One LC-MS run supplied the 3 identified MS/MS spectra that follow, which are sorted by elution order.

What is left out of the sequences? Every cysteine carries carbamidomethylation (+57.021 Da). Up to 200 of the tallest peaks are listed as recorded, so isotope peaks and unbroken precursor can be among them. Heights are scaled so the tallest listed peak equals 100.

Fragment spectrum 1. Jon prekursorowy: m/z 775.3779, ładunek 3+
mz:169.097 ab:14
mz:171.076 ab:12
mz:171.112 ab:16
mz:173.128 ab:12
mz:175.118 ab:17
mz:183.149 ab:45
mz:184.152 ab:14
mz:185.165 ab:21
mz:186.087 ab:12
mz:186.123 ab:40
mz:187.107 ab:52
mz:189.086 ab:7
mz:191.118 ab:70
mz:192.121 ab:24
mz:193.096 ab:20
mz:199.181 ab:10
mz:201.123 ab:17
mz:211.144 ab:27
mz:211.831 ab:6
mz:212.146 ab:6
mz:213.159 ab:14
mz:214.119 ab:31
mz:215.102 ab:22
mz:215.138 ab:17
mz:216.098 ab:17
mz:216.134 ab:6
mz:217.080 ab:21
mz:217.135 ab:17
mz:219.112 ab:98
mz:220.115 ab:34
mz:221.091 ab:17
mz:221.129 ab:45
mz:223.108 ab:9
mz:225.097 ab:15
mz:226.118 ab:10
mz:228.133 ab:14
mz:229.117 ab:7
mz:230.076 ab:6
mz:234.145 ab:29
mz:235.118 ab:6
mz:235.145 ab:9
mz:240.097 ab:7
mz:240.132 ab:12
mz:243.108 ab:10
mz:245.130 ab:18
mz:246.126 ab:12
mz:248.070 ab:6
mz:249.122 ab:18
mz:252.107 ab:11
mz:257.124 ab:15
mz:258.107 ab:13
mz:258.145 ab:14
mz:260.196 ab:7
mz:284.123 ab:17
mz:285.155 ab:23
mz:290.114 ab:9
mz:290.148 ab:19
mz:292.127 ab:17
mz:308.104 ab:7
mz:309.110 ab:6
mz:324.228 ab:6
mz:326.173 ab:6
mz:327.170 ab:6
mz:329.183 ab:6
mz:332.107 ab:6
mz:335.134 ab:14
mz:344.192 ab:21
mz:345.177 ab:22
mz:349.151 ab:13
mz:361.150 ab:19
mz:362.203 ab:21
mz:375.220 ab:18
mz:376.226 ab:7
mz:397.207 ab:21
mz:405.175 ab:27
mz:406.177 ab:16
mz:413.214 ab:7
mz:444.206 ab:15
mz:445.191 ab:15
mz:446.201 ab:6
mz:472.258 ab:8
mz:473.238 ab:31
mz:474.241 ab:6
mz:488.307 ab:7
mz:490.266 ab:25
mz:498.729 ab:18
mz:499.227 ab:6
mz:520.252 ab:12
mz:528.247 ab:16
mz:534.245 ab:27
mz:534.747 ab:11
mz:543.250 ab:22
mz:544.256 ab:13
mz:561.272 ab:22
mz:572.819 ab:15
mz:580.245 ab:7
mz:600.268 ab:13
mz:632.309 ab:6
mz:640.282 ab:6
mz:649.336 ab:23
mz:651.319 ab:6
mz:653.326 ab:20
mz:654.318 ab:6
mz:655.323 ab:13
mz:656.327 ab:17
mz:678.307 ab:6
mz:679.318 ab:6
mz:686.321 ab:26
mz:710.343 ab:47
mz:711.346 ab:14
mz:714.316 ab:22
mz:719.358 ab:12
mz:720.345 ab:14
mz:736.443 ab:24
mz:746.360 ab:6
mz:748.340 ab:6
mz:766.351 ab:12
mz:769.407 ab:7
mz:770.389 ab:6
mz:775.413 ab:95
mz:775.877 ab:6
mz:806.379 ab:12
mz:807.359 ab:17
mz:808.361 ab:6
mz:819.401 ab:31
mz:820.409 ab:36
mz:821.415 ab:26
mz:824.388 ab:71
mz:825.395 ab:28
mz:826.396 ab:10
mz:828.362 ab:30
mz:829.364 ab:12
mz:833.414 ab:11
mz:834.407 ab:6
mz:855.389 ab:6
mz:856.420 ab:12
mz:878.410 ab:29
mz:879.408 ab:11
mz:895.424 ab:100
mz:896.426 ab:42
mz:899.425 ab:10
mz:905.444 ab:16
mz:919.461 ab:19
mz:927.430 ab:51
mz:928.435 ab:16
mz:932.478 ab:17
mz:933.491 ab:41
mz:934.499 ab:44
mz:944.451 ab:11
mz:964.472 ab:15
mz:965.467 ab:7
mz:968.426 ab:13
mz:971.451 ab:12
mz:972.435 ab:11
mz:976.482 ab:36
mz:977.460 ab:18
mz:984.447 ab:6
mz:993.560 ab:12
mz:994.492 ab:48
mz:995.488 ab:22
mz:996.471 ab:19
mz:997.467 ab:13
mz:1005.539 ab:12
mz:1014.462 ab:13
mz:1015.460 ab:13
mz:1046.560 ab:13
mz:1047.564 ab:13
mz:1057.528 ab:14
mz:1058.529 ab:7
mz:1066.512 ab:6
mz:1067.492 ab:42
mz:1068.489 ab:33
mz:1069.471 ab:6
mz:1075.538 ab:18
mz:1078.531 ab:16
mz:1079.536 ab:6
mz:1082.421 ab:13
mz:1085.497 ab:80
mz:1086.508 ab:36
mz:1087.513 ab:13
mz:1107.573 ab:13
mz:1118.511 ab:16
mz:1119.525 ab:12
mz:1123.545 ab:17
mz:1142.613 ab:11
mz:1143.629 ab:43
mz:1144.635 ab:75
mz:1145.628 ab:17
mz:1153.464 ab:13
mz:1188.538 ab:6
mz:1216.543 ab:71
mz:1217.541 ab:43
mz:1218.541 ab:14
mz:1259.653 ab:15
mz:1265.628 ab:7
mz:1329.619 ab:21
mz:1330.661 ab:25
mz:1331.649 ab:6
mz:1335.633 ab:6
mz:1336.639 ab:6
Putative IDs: {"TFNDVHNVSAMLVANGYQQSK via the M+1 peak": 0.99}
PTMs: none; Chemical formula: C100H155N29O33S; Precursor neutral mass: 2323.112 Da (M+1 peak)
Peaks accounted for: 169.097 is internal VS-18 | 171.112 is internal VA | 185.165 is internal LV-28 | 186.087 is internal AN | 186.123 is internal NV-28 | 187.107 is internal VS | 193.096 is internal GY-28 | 213.159 is internal LV | 214.119 is internal NV | 215.102 is internal DV | 216.098 is internal QS | 216.134 is y2-18 | 217.135 is internal ML-28 | 221.091 is internal GY | 221.129 is a2 | 230.076 is internal ND | 234.145 is y2 | 240.132 is internal VSA-18 | 243.108 is internal ANG | 245.130 is internal ML | 249.122 is b2 | 252.107 is internal HN | 257.124 is internal QQ | 258.145 is internal VSA | 285.155 is internal VAN | 290.114 is internal SAM | 292.127 is internal YQ | 327.170 is y5^2 | 335.134 is internal NGY | 344.192 is y3-18 | 345.177 is y3-17 | 349.151 is b6-17^2 | 362.203 is y3 | 472.258 is y4-18 | 473.238 is y4-17 | 474.241 is y4-17 iso1 | 490.266 is y4 | 498.729 is b9-18^2 | 499.227 is b9-18^2 iso1 | 534.245 is b10-18^2 | 534.747 is b10-18^2 iso1 | 543.250 is b10^2 | 600.268 is b11-17^2 | 653.326 is y5 | 654.318 is y18^3 | 655.323 is y12^2 | 686.321 is a6 | 710.343 is y6 | 711.346 is y6 iso1 | 714.316 is b6 | 806.379 is y7-18 | 807.359 is y7-17 | 808.361 is y7-17 iso1 | 824.388 is y7 | 825.395 is y7 iso1 | 826.396 is y7 iso2 | 828.362 is b7 | 829.364 is b7 iso1 | 878.410 is y8-17 | 879.408 is y8-17 iso1 | 895.424 is y8 | 896.426 is y8 iso1 | 927.430 is b8 | 928.435 is b8 iso1 | 976.482 is y9-18 | 977.460 is y9-17 | 994.492 is y9 | 995.488 is y9 iso1 | 1014.462 is b9 | 1015.460 is b9 iso1 | 1067.492 is b10-18 | 1068.489 is b10-18 iso1 | 1085.497 is b10 | 1086.508 is b10 iso1 | 1087.513 is b10 iso2 | 1107.573 is y10 | 1188.538 is a11 | 1216.543 is b11 | 1217.541 is b11 iso1 | 1218.541 is b11 iso2 | 1329.619 is b12

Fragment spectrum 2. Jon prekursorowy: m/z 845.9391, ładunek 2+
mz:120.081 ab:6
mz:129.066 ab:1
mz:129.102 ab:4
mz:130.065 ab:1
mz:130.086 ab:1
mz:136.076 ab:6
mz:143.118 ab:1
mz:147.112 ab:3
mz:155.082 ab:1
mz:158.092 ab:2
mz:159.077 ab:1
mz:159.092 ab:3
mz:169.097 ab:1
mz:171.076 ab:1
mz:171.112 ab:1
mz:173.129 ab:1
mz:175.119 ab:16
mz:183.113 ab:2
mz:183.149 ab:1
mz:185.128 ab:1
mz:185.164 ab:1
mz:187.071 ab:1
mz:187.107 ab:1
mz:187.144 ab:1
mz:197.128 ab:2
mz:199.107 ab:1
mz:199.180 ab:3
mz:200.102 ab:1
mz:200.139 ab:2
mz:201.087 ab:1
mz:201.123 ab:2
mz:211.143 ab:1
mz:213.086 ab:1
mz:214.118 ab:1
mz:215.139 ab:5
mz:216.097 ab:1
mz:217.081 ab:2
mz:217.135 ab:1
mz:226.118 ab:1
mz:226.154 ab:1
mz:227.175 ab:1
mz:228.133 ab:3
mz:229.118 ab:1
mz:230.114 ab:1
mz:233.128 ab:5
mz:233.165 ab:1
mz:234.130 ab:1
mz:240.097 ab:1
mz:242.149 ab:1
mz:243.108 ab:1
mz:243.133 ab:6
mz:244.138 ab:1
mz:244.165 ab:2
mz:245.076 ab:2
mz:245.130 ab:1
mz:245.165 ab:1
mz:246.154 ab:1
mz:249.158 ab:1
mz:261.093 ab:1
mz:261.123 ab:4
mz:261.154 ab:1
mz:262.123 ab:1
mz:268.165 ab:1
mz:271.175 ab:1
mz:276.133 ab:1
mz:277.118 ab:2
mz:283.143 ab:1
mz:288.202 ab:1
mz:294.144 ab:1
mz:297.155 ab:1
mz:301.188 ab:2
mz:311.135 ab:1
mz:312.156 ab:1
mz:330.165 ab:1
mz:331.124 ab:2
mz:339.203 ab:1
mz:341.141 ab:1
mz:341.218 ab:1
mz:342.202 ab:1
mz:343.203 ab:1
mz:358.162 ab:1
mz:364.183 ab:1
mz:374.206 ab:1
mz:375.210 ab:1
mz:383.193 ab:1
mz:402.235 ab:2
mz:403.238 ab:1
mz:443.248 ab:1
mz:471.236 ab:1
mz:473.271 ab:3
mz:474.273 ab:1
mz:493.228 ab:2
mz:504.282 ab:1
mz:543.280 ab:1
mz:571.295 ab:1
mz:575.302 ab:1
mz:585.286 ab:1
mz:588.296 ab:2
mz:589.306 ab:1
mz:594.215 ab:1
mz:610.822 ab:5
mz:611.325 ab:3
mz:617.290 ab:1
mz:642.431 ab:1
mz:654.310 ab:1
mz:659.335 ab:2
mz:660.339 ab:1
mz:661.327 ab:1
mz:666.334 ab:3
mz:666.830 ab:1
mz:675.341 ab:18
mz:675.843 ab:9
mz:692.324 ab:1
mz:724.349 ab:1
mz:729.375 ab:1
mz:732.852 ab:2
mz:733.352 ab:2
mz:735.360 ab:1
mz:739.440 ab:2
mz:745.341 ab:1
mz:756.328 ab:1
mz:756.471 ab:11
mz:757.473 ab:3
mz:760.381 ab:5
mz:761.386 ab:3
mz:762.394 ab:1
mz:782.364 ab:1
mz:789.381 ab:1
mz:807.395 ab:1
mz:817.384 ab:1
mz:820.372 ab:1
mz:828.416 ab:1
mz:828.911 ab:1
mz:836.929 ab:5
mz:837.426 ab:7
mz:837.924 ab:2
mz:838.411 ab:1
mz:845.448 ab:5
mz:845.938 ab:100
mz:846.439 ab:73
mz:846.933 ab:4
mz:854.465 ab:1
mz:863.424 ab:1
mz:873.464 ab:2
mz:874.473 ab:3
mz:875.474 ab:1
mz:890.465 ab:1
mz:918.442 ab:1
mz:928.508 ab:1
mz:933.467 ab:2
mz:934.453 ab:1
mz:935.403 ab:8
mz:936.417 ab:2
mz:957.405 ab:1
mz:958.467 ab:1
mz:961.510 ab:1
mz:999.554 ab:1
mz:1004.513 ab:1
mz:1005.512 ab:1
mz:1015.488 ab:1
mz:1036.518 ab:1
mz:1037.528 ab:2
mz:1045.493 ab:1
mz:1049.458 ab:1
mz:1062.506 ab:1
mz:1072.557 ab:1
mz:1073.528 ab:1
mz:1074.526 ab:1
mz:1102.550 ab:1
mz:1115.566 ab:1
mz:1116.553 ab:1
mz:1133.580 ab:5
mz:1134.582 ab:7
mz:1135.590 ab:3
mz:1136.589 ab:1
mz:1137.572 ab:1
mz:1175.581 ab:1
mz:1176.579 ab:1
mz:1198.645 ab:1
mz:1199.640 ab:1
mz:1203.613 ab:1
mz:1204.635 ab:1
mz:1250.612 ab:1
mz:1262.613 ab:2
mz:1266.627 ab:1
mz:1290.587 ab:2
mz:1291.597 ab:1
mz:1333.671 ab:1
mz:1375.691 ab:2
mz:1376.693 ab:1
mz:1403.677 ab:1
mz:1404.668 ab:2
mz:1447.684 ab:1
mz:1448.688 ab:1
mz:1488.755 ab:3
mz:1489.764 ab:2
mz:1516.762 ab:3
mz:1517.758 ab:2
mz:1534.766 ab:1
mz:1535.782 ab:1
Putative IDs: {"LLDEAQAGDNIGALLR with a sodium ion in place of a proton (+21.982 Da); the site is not settled": 0.90}
Precursor neutral mass: 1689.864 Da
Peaks accounted for: 158.092 is y1-17 | 175.119 is y1 | 199.180 is a2 | 227.175 is b2 | 242.149 is internal IGA | 271.175 is y2-17 | 288.202 is y2 | 342.202 is b3 | 343.203 is b3 iso1 | 493.228 is b4 | 642.431 is y6 | 666.334 is y13-18^2 | 666.830 is y13-18^2 iso1 | 675.341 is y13^2 | 675.843 is y13^2 iso1 | 692.324 is b6 | 724.349 is y14-17^2 | 732.852 is y14^2 | 733.352 is y14^2 iso1 | 739.440 is y7-17 | 745.341 is b7-18 | 756.471 is y7 | 757.473 is y7 iso1 | 820.372 is b8 | 836.929 is prec-18^2 | 837.426 is prec-17^2 | 837.924 is prec-17^2 iso1 | 845.938 is prec^2 | 846.439 is prec^2 iso1 | 846.933 is prec^2 iso2 | 854.465 is y8-17 | 928.508 is y9 | 935.403 is b9 | 999.554 is y10 | 1049.458 is b10 | 1198.645 is y12 | 1199.640 is y12 iso1 | 1290.587 is b13 | 1291.597 is b13 iso1 | 1403.677 is b14 | 1404.668 is b14 iso1 | 1447.684 is y14-17 | 1448.688 is y14-17 iso1 | 1488.755 is a15 | 1489.764 is a15 iso1 | 1516.762 is b15 | 1517.758 is b15 iso1

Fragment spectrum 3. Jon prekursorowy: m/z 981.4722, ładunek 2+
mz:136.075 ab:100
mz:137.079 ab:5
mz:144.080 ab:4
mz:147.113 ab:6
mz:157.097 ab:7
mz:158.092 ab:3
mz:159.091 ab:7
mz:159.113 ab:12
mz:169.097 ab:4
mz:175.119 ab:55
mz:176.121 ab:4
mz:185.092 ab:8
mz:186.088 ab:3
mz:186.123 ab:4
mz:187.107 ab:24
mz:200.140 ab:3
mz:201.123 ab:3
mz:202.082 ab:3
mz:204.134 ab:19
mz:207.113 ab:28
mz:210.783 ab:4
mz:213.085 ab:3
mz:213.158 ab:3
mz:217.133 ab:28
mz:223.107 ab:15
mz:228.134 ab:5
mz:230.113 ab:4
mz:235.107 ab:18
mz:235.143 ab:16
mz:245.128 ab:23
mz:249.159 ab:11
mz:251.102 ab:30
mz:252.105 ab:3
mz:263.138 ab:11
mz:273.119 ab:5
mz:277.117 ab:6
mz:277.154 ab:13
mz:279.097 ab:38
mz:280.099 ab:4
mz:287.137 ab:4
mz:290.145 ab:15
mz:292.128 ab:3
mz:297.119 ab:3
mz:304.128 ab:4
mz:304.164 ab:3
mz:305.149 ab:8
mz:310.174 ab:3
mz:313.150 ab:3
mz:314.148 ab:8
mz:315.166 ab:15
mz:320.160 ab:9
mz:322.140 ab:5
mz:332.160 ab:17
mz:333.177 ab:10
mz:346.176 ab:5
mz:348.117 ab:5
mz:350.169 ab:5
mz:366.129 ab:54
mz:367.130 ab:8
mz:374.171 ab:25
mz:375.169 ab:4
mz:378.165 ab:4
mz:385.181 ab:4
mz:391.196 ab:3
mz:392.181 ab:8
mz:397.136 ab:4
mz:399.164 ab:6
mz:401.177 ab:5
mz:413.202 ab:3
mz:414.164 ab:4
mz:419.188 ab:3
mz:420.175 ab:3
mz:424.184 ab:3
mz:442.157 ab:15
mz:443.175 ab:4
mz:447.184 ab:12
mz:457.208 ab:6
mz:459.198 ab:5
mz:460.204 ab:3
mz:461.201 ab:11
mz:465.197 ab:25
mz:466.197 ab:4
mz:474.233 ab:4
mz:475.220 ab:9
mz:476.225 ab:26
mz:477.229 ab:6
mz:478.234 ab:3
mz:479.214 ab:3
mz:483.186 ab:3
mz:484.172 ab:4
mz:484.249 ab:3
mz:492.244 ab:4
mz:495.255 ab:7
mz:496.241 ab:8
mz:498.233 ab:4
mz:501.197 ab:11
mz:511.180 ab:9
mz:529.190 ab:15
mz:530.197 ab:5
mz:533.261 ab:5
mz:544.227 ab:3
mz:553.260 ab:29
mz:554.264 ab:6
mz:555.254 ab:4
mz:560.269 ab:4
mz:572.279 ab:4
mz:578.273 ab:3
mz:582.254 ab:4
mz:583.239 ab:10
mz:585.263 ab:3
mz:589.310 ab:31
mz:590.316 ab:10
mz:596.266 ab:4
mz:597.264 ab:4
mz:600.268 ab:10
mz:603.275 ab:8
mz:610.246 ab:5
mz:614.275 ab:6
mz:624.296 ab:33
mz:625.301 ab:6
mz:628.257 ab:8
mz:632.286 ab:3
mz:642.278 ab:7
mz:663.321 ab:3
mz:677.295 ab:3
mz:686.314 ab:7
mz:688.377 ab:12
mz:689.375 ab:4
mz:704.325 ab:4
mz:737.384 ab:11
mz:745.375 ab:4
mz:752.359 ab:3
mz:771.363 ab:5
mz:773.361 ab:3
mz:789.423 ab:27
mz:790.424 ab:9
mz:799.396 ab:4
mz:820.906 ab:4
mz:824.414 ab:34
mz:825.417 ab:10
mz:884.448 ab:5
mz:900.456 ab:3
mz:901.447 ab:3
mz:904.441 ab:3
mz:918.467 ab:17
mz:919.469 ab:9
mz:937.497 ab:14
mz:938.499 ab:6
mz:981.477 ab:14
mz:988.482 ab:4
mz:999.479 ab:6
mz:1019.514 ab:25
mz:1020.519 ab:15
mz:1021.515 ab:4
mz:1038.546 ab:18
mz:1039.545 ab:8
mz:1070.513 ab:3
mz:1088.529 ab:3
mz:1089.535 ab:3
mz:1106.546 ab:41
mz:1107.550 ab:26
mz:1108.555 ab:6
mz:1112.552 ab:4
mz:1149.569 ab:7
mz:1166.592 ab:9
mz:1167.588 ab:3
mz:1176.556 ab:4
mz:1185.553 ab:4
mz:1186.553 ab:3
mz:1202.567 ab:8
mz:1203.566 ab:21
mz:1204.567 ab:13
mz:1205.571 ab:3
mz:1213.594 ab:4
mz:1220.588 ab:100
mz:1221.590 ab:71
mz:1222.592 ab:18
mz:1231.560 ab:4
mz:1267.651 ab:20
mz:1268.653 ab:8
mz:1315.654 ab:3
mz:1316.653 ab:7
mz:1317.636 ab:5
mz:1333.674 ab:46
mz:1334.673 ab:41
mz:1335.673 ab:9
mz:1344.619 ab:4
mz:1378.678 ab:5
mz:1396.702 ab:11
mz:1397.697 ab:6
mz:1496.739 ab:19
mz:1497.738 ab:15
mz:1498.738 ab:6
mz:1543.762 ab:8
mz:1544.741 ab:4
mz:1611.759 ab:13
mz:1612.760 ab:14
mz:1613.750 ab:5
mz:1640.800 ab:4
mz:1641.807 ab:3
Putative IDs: {"VSYDYINSTETVLWDR via the M+1 peak": 0.95}
PTMs: none; Chemical formula: C88H129N21O30; Precursor neutral mass: 1960.930 Da (M+1 peak)
Peaks accounted for: 136.075 is Imm-Y | 137.079 is Imm-Y iso1 | 158.092 is y1-17 | 159.091 is Imm-W | 159.113 is a2 | 169.097 is b2-18 | 175.119 is y1 | 176.121 is y1 iso1 | 187.107 is b2 | 200.140 is internal IN-28 | 201.123 is internal TV | 202.082 is internal NS | 213.158 is internal VL | 223.107 is internal SY-28 | 228.134 is internal IN | 249.159 is internal YI-28 | 251.102 is internal SY | 252.105 is internal SY iso1 | 273.119 is y2-17 | 277.154 is internal YI | 279.097 is internal YD | 280.099 is internal YD iso1 | 290.145 is y2 | 315.166 is internal INS | 332.160 is b3-18 | 348.117 is internal SYD-18 | 350.169 is b3 | 366.129 is internal SYD | 367.130 is internal SYD iso1 | 391.196 is internal YIN | 392.181 is internal DYI | 442.157 is internal YDY | 447.184 is b4-18 | 459.198 is y3-17 | 465.197 is b4 | 466.197 is b4 iso1 | 476.225 is y3 | 477.229 is y3 iso1 | 478.234 is y3 iso2 | 529.190 is internal SYDY | 530.197 is internal SYDY iso1 | 572.279 is y4-17 | 589.310 is y4 | 590.316 is y4 iso1 | 600.268 is a5 | 610.246 is b5-18 | 628.257 is b5 | 688.377 is y5 | 689.375 is y5 iso1 | 789.423 is y6 | 790.424 is y6 iso1 | 900.456 is y7-18 | 901.447 is y7-17 | 918.467 is y7 | 919.469 is y7 iso1 | 1019.514 is y8 | 1020.519 is y8 iso1 | 1021.515 is y8 iso2 | 1088.529 is y9-18 | 1089.535 is y9-18 iso1 | 1106.546 is y9 | 1107.550 is y9 iso1 | 1108.555 is y9 iso2 | 1202.567 is y10-18 | 1203.566 is y10-17 | 1204.567 is y10-17 iso1 | 1205.571 is y10-17 iso2 | 1220.588 is y10 | 1221.590 is y10 iso1 | 1222.592 is y10 iso2 | 1315.654 is y11-18 | 1316.653 is y11-17 | 1333.674 is y11 | 1334.673 is y11 iso1 | 1335.673 is y11 iso2 | 1496.739 is y12 | 1497.738 is y12 iso1 | 1498.738 is y12 iso2 | 1611.759 is y13 | 1612.760 is y13 iso1 | 1613.750 is y13 iso2

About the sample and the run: Multi-omics study (metagenomics, metatranscriptomics, metabolomics and metaproteomics) of fecal microbiomes from people with Parkinson's disease, people with idiopathic REM sleep behaviour disorder (a prodrome of Parkinson's disease) and healthy controls. These runs are label-free metaproteomics of stool samples, aimed at functional differences of the gut microbiome between the groups. The sample: organism: human gut metagenome; material: feces. The digestion used trypsin. Instrument | Q Exactive HF.